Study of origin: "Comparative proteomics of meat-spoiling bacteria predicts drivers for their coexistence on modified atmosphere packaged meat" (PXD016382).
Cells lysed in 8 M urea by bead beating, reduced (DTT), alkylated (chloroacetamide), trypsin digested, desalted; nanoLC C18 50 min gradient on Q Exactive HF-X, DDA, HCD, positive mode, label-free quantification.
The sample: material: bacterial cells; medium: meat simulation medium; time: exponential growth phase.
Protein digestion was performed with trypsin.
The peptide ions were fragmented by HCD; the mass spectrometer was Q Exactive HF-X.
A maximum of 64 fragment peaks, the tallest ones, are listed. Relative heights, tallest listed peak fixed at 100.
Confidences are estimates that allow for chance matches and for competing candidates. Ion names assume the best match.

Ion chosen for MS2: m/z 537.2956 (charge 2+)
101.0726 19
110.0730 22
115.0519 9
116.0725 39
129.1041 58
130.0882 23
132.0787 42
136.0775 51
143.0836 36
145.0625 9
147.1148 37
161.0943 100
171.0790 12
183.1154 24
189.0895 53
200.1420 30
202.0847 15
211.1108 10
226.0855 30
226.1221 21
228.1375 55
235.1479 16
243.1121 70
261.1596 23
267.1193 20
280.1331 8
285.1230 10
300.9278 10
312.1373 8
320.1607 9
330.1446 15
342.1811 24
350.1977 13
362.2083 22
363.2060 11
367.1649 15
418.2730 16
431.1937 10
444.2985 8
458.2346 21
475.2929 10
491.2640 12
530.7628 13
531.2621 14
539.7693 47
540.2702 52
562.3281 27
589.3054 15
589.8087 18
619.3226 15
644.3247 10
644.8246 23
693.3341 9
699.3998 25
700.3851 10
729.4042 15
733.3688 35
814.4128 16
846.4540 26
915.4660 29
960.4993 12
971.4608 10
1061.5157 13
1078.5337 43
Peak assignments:
- 363.2060: y3
- 491.2640: y4
- 619.3226: y5
- 733.3688: y6
- 846.4540: y7
- 960.4993: y8
- 228.1375: b2
- 211.1108: b2-NH3
- 200.1420: a2
- 101.0726: Q immonium
Peptide call: LNLNQQTSR 90%
Calculated mass: 1072.5625 Da
Explained intensity: 15%
Bond coverage: 6 of 8
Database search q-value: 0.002
Observed mass: 1072.577 Da